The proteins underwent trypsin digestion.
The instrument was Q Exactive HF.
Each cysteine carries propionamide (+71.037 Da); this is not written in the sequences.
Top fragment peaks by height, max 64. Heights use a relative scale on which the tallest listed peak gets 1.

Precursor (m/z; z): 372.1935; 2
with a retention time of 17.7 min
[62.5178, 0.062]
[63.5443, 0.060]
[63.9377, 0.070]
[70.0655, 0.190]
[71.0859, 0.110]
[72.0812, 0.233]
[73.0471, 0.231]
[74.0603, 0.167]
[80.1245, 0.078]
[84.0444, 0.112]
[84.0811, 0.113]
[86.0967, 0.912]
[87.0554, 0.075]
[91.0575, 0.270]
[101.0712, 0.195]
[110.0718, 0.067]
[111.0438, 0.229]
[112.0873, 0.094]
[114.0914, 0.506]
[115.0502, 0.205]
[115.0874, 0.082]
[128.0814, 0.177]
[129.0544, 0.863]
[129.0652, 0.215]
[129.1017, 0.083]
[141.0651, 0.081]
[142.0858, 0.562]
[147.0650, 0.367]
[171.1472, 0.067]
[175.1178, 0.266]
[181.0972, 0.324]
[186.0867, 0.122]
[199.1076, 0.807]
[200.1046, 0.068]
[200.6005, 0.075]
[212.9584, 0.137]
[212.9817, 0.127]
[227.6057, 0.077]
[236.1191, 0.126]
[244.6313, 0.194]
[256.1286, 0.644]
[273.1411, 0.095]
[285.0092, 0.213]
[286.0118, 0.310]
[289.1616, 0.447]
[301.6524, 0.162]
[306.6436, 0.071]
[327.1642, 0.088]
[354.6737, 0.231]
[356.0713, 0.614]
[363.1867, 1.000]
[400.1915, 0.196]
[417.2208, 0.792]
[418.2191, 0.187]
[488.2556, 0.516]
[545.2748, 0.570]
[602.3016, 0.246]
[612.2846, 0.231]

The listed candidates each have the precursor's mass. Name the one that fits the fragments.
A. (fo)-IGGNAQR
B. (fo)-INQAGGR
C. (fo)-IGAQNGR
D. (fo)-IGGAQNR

D
Looking at matched b and y ions, we get 10 for A, 8 for B, 7 for C and 13 for D.

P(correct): 90%
Explained peaks: 175.12 y1; 289.16 y2; 417.22 y3; 488.26 y4; 244.63 y4^2; 545.27 y5; 273.14 y5^2; 602.30 y6; 301.65 y6^2; 142.09 b1; 199.11 b2; 256.13 b3; 327.16 b4; 400.19 y3-NH3; 236.12 y4-NH3^2; 181.10 b2-H2O; 114.09 a1; 363.19 p-H2O^2; 115.05 internal GG; 129.07 internal GA; 186.09 internal GGA; 84.04 Q-NH3 immonium; 86.10 L/I immonium; 87.06 N immonium; 101.07 Q immonium; 112.09 R-NH3 immonium